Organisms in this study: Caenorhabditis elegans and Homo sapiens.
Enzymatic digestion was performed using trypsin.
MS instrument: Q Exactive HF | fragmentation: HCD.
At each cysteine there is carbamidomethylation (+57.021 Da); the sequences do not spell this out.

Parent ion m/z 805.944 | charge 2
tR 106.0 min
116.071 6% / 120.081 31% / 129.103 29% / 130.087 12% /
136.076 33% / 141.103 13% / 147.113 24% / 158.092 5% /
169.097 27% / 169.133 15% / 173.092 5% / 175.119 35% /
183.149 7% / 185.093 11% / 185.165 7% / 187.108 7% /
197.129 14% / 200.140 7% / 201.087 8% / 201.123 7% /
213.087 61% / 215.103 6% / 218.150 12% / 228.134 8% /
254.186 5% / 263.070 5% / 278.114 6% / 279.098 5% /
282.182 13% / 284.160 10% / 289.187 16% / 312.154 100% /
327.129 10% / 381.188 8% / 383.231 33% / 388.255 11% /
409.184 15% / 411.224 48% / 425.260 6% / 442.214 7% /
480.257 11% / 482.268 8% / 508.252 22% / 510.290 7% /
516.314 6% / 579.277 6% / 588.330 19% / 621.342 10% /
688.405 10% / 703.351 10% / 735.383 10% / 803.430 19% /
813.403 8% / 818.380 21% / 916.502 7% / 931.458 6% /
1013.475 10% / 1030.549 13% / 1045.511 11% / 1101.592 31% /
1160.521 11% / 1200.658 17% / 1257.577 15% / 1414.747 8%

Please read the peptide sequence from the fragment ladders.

Neutral precursor mass: 1609.873 Da, from m/z 805.944 at charge 2+.

Starting from water plus a proton (19.018), the y series reads from the C-terminus:
y1 147.113: +128.095 = K
y2 218.150: +71.037 = A
y3 289.187: +71.037 = A
y4 388.255: +99.068 = V
y5 516.314: +128.059 = Q
y7 688.405: +172.091 = tentatively A + T, order unknown
y8 803.430: +115.025 = D
y9 916.502: +113.072 = L/I
y10 1030.549: +114.047 = N
y11 1101.592: +71.043 = A
y12 1200.658: +99.066 = V
y14 1414.747: +214.089 = tentatively D + V, order unknown
From the last y ion to the whole peptide (MH+): 196.13 = tentatively P + V, order unknown

b ladder, starting at 1.007 for a proton, read from the N-terminus:
b2 197.129: +196.122 = tentatively P + V, order unknown
b3 312.154: +115.025 = D
b4 411.224: +99.070 = V
b5 510.290: +99.066 = V

What the steps support is [gap 196.122]DVVANLD[gap 172.091]QVAAK; they leave the rest open. Mass does not tell L from I, so L stands for either.

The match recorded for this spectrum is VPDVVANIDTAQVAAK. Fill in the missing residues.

196.122 Da is VP, whose residues add up to 196.121.
172.091 Da is TA, whose residues add up to 172.085.
Total: 1609.868 Da calculated, 1609.873 Da from the precursor.

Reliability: 99%
Fragment assignments: 312.154 [b3]; 411.224 [b4]; 383.231 [a4]; 1101.592 [y11]; 129.103 [y1-H2O]; 147.113 [y1]; 803.430 [y8]; 1200.658 [y12]; 289.187 [y3]; 169.133 [a2]; 197.129 [b2]; 1030.549 [y10]; 218.150 [y2]; 130.087 [y1-NH3]; 388.255 [y4]; 284.160 [a3]; 688.405 [y7]; 1414.747 [y14]; 200.140 [y2-H2O]; 201.123 [y2-NH3]; 916.502 [y9]; 510.290 [b5]; 516.314 [y5]
Probable co-eluting peptide: GVDHVINYDM[Oxidation]PDNIDDYIHR (3+), giving 175.119 [y1]; 409.184 [b4]; 425.260 [y3]; 508.252 [b5]; 703.351 [y5]; 735.383 [b7]; 818.380 [y6]; 931.458 [y7]; 1013.475 [b9]; 1045.511 [y8]